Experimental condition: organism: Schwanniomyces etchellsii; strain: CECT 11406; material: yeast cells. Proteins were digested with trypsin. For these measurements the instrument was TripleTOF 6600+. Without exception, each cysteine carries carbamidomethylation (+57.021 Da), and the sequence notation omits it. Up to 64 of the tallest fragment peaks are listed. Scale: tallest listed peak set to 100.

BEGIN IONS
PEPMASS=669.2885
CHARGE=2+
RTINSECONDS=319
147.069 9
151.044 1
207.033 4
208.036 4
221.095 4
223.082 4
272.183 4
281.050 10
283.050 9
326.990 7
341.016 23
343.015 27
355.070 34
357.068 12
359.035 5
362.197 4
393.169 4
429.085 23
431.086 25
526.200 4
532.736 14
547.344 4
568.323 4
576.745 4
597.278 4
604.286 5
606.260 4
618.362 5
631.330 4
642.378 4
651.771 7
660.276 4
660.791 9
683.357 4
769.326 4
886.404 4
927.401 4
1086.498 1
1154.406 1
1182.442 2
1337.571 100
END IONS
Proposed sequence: WSHDDKYCAR - probable, 90%
PTMs: only the fixed ones | Precursor error: +0.4 ppm | Share of listed intensity explained: 33% | Cleavages seen: 4 of 9 | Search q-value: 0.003
Identified fragments:
ion	m/z
b3-H2O	393.169
b4	526.200
y8^2	532.736
precursor-H2O^2	660.276
b6	769.326
y7	927.401
precursor	1337.571